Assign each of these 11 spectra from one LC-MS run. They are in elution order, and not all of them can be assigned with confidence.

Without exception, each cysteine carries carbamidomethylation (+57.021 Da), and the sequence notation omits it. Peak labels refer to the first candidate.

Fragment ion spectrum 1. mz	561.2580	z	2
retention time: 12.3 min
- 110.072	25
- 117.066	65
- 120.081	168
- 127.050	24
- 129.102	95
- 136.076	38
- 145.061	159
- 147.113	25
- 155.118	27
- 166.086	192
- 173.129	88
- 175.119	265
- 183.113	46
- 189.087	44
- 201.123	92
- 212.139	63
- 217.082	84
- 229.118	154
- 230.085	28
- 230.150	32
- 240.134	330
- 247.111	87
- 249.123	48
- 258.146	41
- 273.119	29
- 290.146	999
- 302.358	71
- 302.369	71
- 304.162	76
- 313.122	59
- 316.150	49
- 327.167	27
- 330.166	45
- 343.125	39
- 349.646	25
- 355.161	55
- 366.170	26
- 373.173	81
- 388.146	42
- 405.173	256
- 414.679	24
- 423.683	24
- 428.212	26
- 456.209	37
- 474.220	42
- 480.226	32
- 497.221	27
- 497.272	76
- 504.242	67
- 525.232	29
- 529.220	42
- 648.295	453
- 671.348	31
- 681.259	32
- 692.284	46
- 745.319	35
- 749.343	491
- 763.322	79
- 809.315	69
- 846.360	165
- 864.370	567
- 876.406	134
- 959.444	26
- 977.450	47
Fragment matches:
y1 175.119
y2 290.146
y3 405.173
y4 504.242
y6 648.295
y7 749.343
y8 864.370
y9 977.450
b2 145.061
b3 258.146
b4 373.173
b5 474.220
y2-NH3 273.119
y3-NH3 388.146
y7-H2O 2+ 366.170
y8-H2O 846.360
y8-H2O 2+ 423.683
y9-H2O 959.444
y9-H2O 2+ 480.226
b2-H2O 127.050
b3-H2O 240.134
b4-H2O 355.161
b5-H2O 456.209
a2 117.066
a3 230.150
int SL-CO 173.129
int SL-H2O 183.113
int TS 189.087
int SL 201.123
int DT 217.082
int LD 229.118
int SLD 316.150
int LDT 330.166
ID: GSLDTSGVN[+0.9840]DR (0.99)
PTMs: deamidation on N9
Bond coverage: 8 of 10
From protein: Small ribosomal subunit protein uS12 (rpsL, Q5ZYP8)
Position in protein: 100-110
Species: Legionella pneumophila
Order not fixed by the main ion series: G1-S2, S6-G7

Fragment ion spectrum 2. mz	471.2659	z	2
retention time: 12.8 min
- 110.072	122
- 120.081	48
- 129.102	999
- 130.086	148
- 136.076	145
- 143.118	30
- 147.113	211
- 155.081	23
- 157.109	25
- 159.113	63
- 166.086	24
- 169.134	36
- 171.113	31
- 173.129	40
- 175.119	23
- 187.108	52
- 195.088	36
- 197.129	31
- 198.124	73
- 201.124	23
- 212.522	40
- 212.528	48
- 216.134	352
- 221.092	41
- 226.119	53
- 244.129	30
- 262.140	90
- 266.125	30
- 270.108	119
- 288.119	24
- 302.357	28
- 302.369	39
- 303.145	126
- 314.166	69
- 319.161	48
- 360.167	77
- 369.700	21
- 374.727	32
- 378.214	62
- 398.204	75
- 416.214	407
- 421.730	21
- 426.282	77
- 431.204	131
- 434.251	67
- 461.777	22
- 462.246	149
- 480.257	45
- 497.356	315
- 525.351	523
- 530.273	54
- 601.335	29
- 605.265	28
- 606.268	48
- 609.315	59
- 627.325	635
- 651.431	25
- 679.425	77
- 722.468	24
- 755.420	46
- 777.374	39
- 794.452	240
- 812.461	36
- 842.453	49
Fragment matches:
y1 166.086
y2 303.145
y3 360.167
y4 431.204
y5 530.273
y6 627.325
y6 2+ 314.166
y7 755.420
y7 2+ 378.214
y8 842.453
y8 2+ 421.730
b2 187.108
y7-NH3 2+ 369.700
a2 159.113
int AGH 266.125
int PVAGH 462.246
imm. H 110.072
imm. F 120.081
ID: VSKPVAGHF (0.99)
PTMs: none
Bond coverage: 8 of 8
From protein: Large ribosomal subunit protein uL3 (rplC, Q5ZYP3)
Position in protein: 61-69
Species: Legionella pneumophila
Order not fixed by the main ion series: none

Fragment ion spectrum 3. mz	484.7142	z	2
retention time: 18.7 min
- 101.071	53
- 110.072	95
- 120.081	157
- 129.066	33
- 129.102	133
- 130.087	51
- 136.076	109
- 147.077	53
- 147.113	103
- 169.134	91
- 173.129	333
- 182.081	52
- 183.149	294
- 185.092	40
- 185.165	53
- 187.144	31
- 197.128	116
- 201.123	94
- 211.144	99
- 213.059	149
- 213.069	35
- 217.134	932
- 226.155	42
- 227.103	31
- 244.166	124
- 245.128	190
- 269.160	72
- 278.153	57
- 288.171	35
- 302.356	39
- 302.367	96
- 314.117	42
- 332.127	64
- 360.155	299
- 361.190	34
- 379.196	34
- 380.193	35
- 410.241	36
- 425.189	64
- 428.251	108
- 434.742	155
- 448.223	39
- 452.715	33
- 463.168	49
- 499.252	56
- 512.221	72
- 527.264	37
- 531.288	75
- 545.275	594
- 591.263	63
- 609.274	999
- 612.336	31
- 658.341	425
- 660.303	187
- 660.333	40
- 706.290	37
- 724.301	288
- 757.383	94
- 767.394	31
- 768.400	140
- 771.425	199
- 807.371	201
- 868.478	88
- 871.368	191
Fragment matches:
y1 147.113
y2 278.153
y3 425.189
y4 512.221
y5 609.274
y6 724.301
y7 871.368
b2 245.128
b3 360.155
y1-H2O 129.102
y1-NH3 130.087
y3-CH4SO 361.190
y4-CH4SO 448.223
y5-CH4SO 545.275
y5-H2O 591.263
y6-CH4SO 660.303
y6-H2O 706.290
y7-CH4SO 807.371
a2 217.134
precursor-CH4SO 2+ 452.715
int PS 185.092
int PSM[+15.9949]-H2O 314.117
int PSM[+15.9949] 332.127
int PSM[+15.9949]M 463.168
imm. F 120.081
ID: PFDPSM[+15.9949]MK (0.95)
PTMs: oxidation on M6
Bond coverage: 7 of 7
Order not fixed by the main ion series: none

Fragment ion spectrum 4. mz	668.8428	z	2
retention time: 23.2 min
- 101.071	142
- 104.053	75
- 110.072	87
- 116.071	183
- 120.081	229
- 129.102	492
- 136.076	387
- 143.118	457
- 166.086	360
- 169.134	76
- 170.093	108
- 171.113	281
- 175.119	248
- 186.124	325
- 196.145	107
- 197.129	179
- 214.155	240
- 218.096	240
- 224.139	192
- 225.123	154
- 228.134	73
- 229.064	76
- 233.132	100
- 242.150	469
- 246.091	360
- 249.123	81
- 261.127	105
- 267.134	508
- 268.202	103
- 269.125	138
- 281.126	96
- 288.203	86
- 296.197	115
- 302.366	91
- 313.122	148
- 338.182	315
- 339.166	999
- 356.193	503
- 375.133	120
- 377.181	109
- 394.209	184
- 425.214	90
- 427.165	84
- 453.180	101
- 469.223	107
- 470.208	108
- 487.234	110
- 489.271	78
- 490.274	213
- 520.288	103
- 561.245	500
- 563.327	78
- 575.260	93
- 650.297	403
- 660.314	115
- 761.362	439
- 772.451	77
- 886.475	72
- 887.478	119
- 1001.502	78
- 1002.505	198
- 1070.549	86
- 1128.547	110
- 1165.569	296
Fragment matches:
y1 175.119
y2 288.203
y7 886.475
y8 1001.502
b2 171.113
a2 143.118
imm. Q 101.071
imm. Y 136.076
y7 M+1 887.478
y8 M+1 1002.505
ID: AVYDDNQQLLR picked at isotope +2 (0.70)

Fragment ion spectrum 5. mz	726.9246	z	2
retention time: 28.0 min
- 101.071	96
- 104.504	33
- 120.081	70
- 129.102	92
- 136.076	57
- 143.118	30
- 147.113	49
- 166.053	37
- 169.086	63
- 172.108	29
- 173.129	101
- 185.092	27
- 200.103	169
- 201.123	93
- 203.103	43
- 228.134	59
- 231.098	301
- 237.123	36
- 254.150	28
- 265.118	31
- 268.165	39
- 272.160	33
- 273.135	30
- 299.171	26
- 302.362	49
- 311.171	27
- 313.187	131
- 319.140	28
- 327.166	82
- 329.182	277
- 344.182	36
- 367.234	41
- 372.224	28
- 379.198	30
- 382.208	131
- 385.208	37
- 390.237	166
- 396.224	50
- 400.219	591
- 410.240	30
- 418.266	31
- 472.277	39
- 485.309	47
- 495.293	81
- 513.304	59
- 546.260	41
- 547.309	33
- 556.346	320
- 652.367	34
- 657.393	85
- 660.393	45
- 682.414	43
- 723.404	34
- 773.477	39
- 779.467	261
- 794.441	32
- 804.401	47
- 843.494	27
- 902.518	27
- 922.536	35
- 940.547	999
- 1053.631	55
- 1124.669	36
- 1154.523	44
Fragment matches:
y1 147.113
y6 556.346
y7 657.393
y9 843.494
y10 940.547
y11 1053.631
y12 1124.669
b2 201.123
b3 329.182
b4 400.219
b5 513.304
y1-H2O 129.102
y3-NH3 272.160
y10-H2O 922.536
b3-H2O 311.171
b4-H2O 382.208
b5-H2O 495.293
a2 173.129
a4 372.224
a5 485.309
int QA-CO 172.108
int PS 185.092
int QA 200.103
int VQ 228.134
int PGI 268.165
int VQA 299.171
int QAI 313.187
int PSVT 385.208
int QAIP 410.240
imm. Q 101.071
ID: TVQAIPSVTPGIAAK (0.99)
PTMs: none
Bond coverage: 8 of 14
Order not fixed by the main ion series: T1-V2, S7-V8, P10-A14

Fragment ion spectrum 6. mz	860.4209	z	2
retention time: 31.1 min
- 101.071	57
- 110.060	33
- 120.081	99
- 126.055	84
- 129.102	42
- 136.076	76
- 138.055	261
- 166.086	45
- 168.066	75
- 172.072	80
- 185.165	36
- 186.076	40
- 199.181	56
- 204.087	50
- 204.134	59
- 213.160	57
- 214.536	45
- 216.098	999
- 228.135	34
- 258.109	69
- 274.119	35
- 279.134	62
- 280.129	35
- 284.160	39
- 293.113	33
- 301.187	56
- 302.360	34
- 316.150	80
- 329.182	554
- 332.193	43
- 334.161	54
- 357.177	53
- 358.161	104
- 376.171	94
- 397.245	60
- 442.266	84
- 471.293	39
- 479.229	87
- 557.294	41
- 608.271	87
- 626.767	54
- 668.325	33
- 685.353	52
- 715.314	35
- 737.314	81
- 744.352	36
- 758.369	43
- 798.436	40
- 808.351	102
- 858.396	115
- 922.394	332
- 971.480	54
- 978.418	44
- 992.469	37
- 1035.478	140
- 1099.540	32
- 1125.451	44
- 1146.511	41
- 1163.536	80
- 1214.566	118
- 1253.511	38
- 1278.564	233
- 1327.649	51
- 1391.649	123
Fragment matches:
y2 204.134
y3 332.193
y4 479.229
y5 608.271
y6 737.314
y7 808.351
y8 922.394
y9 1035.478
y10 1163.536
y11 1278.564
y12 1391.649
b2 216.098
b3 329.182
b4 442.266
b5 557.294
b6 685.353
b7 798.436
y1-H2O 129.102
y8-CH4SO 858.396
y9-CH4SO 971.480
y10-CH4SO 1099.540
y10-NH3 1146.511
y11-CH4SO 1214.566
y12-CH4SO 1327.649
y13-NH3 2+ 744.352
b6-NH3 668.325
a3 301.187
int NI 228.135
int IDQ 357.177
imm. Q 101.071
ID: TNIIDQINAEQ[+0.9840]M[+15.9949]QGK (0.90)
PTMs: deamidation on Q11 and oxidation on M12
Bond coverage: 12 of 14
From protein: Large ribosomal subunit protein bL19 (rplS, Q5ZYH7)
Position in protein: 2-16
Species: Legionella pneumophila
Order not fixed by the main ion series: T1-N2, G14-K15

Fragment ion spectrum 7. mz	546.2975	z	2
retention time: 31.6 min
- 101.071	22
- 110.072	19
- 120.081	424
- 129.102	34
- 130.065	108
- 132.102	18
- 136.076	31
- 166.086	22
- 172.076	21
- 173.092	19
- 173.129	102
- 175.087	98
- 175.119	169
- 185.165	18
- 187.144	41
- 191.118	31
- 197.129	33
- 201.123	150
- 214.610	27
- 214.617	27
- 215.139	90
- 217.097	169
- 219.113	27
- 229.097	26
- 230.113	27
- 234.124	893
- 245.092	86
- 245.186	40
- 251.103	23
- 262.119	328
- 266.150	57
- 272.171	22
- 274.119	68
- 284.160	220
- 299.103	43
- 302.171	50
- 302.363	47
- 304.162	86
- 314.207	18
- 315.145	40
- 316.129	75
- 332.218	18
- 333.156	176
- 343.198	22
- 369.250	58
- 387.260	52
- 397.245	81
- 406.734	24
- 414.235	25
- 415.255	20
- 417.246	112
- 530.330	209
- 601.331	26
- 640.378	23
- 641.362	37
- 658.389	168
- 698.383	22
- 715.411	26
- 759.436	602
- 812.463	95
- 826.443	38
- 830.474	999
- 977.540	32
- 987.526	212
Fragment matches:
y1 175.119
y2 304.162
y3 417.246
y4 530.330
y5 658.389
y6 759.436
y7 830.474
y8 977.540
b2 262.119
b3 333.156
y5-H2O 640.378
y5-NH3 641.362
y7-H2O 812.463
y7-H2O 2+ 406.734
b2-NH3 245.092
b3-H2O 315.145
b3-NH3 316.129
a2 234.124
int AT 173.092
int FA-CO 191.118
int FA 219.113
int TQ 230.113
int TQL 343.198
int ATQL 414.235
imm. Q 101.071
imm. F 120.081
ID: NFATQLIER (0.99)
PTMs: none
Bond coverage: 8 of 8
Order not fixed by the main ion series: none

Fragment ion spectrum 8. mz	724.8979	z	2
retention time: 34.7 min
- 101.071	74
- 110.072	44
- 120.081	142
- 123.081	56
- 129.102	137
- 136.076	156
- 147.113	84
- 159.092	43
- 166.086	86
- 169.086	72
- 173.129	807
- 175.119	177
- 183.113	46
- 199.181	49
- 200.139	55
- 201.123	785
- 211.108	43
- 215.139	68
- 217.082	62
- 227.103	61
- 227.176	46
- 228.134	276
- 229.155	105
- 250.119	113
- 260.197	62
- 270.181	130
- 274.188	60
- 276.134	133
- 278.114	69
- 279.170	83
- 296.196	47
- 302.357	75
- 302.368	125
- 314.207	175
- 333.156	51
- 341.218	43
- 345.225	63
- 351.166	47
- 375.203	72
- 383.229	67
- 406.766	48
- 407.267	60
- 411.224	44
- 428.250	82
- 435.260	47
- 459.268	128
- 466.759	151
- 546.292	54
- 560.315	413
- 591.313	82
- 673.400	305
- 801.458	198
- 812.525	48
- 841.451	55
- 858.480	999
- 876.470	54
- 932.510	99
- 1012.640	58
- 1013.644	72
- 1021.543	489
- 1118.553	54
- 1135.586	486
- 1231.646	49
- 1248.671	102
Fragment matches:
y1 175.119
y2 274.188
y3 345.225
y4 459.268
y5 560.315
y6 673.400
y7 801.458
y8 858.480
y9 1021.543
y10 1135.586
y11 1248.671
b2 201.123
b3 314.207
b4 428.250
b5 591.313
y8-NH3 841.451
y10-NH3 1118.553
y11-NH3 1231.646
b2-H2O 183.113
b3-H2O 296.196
b4-NH3 411.224
a2 173.129
int LL-CO 199.181
int LN-CO 200.139
int IT 215.139
int LL 227.176
int LN 228.134
int NY-CO 250.119
int NY 278.114
int LLN 341.218
imm. Q 101.071
imm. Y 136.076
ID: SLLNYGQITNAVR (0.99)
PTMs: none
Bond coverage: 11 of 12
Order not fixed by the main ion series: S1-L2

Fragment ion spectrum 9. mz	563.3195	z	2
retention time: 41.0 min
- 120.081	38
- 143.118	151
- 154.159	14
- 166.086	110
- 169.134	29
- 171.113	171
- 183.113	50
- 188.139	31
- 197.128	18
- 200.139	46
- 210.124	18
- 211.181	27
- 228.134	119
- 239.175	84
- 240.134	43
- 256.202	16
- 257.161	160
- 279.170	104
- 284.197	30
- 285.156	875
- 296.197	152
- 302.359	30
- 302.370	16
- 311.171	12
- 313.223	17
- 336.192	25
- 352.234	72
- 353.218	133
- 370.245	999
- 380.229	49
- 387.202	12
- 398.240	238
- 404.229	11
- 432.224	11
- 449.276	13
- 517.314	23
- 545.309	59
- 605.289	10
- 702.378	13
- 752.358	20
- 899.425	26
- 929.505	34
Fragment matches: no ion series assigned
ID: none found

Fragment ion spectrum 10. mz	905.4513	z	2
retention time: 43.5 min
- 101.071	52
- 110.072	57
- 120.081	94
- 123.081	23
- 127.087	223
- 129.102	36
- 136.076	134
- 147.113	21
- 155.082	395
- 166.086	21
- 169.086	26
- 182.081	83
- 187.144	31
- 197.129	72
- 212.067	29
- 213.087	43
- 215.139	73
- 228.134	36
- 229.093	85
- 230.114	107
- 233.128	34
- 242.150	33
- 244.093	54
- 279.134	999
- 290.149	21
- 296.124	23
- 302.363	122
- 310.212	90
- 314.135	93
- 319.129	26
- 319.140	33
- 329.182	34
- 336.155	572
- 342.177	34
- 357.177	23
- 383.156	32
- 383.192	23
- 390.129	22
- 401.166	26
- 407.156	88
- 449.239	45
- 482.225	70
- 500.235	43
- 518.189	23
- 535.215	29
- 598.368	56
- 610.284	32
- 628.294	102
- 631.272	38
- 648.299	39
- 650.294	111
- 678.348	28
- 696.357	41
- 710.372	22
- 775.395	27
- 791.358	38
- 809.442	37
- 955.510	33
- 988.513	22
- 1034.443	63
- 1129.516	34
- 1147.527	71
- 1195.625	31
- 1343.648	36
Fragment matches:
y1 182.081
y2 279.134
y3 336.155
y4 449.239
b2 215.139
b9 955.510
b2-H2O 197.129
b3-H2O 310.212
b7-H2O 710.372
b8-H2O 809.442
b12-H2O 1343.648
a2 187.144
int GP-CO 127.087
int GP 155.082
int PD 213.087
int VQ 228.134
int QI 242.150
int DQ 244.093
int PDT-H2O 296.124
int PDT 314.135
int DQI 357.177
int PDTS 401.166
int QYD 407.156
int PDTSV 500.235
int QYDQ 535.215
int PDTSVQ 628.294
imm. Q 101.071
imm. Y 136.076
ID: LTIPDTSVQYDQIGPY (0.90)
PTMs: none
Bond coverage: 6 of 15
Order not fixed by the main ion series: L1-T2, I3-Q9, Y10-Q12

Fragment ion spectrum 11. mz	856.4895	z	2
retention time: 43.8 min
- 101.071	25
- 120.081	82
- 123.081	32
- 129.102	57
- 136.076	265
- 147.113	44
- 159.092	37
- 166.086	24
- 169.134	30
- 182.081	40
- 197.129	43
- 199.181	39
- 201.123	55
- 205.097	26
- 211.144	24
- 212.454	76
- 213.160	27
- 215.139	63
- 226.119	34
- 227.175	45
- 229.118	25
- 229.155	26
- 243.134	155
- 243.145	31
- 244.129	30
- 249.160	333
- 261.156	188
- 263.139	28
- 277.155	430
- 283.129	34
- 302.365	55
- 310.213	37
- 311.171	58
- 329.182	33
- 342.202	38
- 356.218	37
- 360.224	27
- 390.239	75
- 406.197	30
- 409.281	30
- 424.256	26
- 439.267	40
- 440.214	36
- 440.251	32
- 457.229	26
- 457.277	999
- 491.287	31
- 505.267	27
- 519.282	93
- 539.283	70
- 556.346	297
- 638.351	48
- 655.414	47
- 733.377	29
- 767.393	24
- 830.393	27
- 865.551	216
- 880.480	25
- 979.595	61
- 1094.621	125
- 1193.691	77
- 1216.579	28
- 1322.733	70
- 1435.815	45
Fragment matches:
y1 147.113
y2 261.156
y3 360.224
y4 457.277
y5 556.346
y6 655.414
y8 865.551
y9 979.595
y10 1094.621
y11 1193.691
y12 1322.733
y13 1435.815
b2 277.155
b3 390.239
b4 519.282
b6 733.377
y1-H2O 129.102
y2-H2O 243.145
y2-NH3 244.129
y4-H2O 439.267
y4-NH3 440.251
b7-NH3 830.393
a2 249.160
a4 491.287
int VP-CO 169.134
int VP 197.129
int LL-CO 199.181
int EV-CO 201.123
int PL 211.144
int LV 213.160
int LE-CO 215.139
int LL 227.175
int EV 229.118
int LE 243.134
int PLV 310.213
int PVN 311.171
int LEV 342.202
int LLE 356.218
int PLVV 409.281
int NPLV 424.256
int DNPL 440.214
int LEVD 457.229
imm. Y 136.076
ID: YLLEVDNPLVVPVNK (0.99)
PTMs: none
Bond coverage: 12 of 14
Order not fixed by the main ion series: Y1-L2, P8-L9

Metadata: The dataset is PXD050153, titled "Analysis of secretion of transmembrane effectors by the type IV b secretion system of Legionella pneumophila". The origin of the sample is Legionella pneumophila. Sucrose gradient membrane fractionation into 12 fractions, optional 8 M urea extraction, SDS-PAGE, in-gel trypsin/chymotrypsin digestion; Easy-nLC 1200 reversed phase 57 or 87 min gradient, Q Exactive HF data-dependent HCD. The proteins underwent trypsin digestion. Fragmentation | HCD.